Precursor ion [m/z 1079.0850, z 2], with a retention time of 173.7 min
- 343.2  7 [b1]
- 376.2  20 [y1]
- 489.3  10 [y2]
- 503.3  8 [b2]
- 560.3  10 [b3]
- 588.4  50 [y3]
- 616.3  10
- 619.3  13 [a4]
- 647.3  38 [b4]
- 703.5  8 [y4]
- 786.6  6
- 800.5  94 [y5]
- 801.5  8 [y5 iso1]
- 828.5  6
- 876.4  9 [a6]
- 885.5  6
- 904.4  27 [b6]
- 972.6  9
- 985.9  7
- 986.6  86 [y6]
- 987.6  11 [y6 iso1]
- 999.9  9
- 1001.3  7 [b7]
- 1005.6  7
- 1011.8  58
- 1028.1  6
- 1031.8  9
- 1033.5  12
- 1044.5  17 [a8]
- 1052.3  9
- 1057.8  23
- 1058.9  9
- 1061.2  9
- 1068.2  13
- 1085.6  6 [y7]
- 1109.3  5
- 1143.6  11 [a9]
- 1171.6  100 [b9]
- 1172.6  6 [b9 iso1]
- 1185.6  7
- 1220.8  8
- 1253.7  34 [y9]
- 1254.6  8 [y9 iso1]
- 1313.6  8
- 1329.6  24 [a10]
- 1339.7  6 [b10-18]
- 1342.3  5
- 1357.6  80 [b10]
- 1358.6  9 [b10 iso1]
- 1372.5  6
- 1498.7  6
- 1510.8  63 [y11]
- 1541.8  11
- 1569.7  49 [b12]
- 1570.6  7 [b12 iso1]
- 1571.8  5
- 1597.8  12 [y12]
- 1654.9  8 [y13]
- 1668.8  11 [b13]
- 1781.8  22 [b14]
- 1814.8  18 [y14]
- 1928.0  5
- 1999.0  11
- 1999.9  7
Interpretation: (+229.16)-LC(+57.02)GSPC(+57.02)PAVWPDVIK(+229.16) (low, 60%) or (+229.16)-IC(+57.02)GSPC(+57.02)PAVWPDVIK(+229.16) (low, 40%)
The sequence fits with Ile and with Leu.

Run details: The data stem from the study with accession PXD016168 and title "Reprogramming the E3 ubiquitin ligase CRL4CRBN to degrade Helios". Material from Homo sapiens was analysed. Sample conditions: run type: fraction series; strain: Jurkat; material: cells; health: T-cell acute lymphoblastic leukemia cell line; time: 4 hours; tmt channels: vehicle (DMSO) x3, ALV1 1 µM, ALV2 1 µM; fraction: 6. Digestion enzyme: trypsin. Acquisition: CID on Orbitrap Fusion Lumos. Fragments were measured at unit resolution, so match them within 0.5 m/z.